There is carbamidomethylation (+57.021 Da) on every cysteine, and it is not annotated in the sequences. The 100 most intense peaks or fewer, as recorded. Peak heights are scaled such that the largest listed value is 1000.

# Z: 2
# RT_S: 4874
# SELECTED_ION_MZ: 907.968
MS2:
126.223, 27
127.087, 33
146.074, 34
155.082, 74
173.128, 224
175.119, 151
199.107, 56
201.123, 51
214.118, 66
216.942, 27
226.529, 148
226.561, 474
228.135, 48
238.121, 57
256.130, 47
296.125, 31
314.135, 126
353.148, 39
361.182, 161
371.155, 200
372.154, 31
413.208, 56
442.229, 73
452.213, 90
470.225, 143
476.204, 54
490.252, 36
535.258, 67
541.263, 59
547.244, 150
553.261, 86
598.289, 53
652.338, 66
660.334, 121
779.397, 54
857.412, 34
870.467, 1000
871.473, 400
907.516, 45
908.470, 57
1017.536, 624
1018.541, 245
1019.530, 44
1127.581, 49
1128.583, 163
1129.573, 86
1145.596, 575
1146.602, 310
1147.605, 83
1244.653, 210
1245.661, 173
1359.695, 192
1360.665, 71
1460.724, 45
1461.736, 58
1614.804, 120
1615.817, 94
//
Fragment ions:
| m/z | ion |
|---|---|
| 175.119 | y1 |
| 361.182 | y3 |
| 476.204 | y4 |
| 547.244 | y5 |
| 660.334 | y6 |
| 870.467 | y8 |
| 1017.536 | y9 |
| 1145.596 | y10 |
| 1244.653 | y11 |
| 1359.695 | y12 |
| 1460.724 | y13 |
| 779.397 | y14++ |
| 1614.804 | y15 |
| 201.123 | b2 |
| 1127.581 | y10-H2O |
| 1128.583 | y10-NH3 |
| 553.261 | b6-H2O |
| 652.338 | b7-H2O |
| 173.128 | a2 |
| 127.087 | internal-GP-CO |
| 155.082 | internal-GP |
| 199.107 | internal-PT |
| 228.135 | internal-VQ |
| 238.121 | internal-GPT-H2O |
| 256.130 | internal-GPT |
| 296.125 | internal-PTD-H2O |
| 314.135 | internal-PTD |
| 371.155 | internal-GPTD |
| 541.263 | internal-PTDVQ |
| 871.473 | y8 isotope |
| 1018.541 | y9 isotope |
| 1146.602 | y10 isotope |
| 1147.605 | y10 2nd isotope |
| 1245.661 | y11 isotope |
| 1461.736 | y13 isotope |
| 1615.817 | y15 isotope |
Top hit: TVGPTDVQFPIIADADR
Reliability: almost certain, 99%
Lower-ranked matches: none close
Molecular formula: C80H127N21O27
Calculated mass: 1813.9210 Da
Matched intensity: 78%
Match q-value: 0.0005
Protein: Thioredoxin domain-containing protein (FOMPIDRAFT_1025585, S8DRG3)
Position in protein: 93-109
Measured neutral mass: 1813.921 Da
Specificity: one end was not made by the enzyme

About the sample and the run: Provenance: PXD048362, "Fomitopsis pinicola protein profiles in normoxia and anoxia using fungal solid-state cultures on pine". The analysed material came from Fomitopsis pinicola. Cleaved with trypsin. Instrument = Orbitrap Exploris 480.